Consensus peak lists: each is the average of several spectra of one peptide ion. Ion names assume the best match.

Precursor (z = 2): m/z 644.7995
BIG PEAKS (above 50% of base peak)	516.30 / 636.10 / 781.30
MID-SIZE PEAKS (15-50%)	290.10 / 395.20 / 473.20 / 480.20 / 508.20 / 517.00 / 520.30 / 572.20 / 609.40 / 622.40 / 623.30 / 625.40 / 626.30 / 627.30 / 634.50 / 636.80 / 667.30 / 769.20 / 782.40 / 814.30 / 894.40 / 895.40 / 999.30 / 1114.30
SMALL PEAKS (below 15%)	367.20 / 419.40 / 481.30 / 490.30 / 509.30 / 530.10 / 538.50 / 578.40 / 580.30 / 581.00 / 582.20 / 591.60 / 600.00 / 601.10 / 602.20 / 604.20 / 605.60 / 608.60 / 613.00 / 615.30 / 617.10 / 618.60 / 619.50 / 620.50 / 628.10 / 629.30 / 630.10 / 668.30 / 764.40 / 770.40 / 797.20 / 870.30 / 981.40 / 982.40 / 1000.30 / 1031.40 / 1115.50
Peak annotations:
- 290.10: y(2) +DR
- 520.30: y(4) +TE
- 667.30: y(5) +F
- 781.30: y(6) +N
- 894.40: y(7) +I
- 1031.40: y(8) +H
- 516.30: y(8)^2
- 609.40: y(10)^2 +GE
- 395.20: b(4)
- 508.20: b(5) +I
- 622.40: b(6) +N
- 769.20: b(7) +F
- 870.30: b(8) +T
- 999.30: b(9) +E
- 1114.30: b(10) +D
- 764.40: y(6)-17
- 490.30: b(5)-18
- 604.20: b(6)-18
- 981.40: b(9)-18
- 367.20: a(4)
- 480.20: a(5)
- 636.10: p-18^2
- 509.30: b(5) iso1
- 668.30: y(5) iso1
- 782.40: y(6) iso1
- 895.40: y(7) iso1
- 1000.30: b(9) iso1
- 1115.50: b(10) iso1
Best match: AGEHINFTEDR
Confidence: 0.99
Not ruled out: none close
Modified residues: none
Molecular formula: C54H81N17O20
Calculated mass: 1287.5844 Da
Matched intensity: 58%
Bond coverage: 9 of 10
Protein's organism: Schizosaccharomyces pombe

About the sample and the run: The sample material stems from Schizosaccharomyces pombe. Ions fragmented via CID. Fragment tolerance: 0.5 m/z.